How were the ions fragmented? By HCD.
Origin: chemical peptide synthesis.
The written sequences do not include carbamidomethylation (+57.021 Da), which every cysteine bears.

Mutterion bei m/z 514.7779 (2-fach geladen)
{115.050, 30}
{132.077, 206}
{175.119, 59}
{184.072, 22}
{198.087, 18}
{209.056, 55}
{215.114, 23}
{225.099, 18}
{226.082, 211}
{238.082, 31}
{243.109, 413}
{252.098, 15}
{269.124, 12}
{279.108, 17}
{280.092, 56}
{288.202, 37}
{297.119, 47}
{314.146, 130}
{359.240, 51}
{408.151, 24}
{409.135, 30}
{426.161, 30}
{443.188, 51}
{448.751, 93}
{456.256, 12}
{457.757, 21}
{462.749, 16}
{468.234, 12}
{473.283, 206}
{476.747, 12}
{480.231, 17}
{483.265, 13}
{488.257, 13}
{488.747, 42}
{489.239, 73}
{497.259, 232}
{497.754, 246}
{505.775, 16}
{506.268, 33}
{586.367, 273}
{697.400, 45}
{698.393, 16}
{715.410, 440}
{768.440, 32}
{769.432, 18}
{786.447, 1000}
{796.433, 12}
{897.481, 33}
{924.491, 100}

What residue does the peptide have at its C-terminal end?
Residue: arginine (R).

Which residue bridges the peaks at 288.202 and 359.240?
The spacing comes out at 71.038. That corresponds to alanine (A), residue mass 71.037.

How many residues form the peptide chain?
Its length is 9 residues.

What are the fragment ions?
175.119: y1+
215.114: a2+
225.099: b2-H2O+
226.082: b2-NH3+
243.109: b2+
288.202: y2+
297.119: b3-NH3+
314.146: b3+
359.240: y3+
426.161: b4-NH3+
443.188: b4+
448.751: y8-H2O++
456.256: y4-NH3+
457.757: y8++
473.283: y4+
505.775: precursor-H2O++
506.268: precursor-NH3++
586.367: y5+
697.400: y6-H2O+
715.410: y6+
768.440: y7-H2O+
786.447: y7+
897.481: y8-NH3+

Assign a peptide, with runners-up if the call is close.
#1 NQAEINAIR, probability 99%

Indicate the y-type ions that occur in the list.
y1, y2, y3, y4, y5, y6, y7 and y8.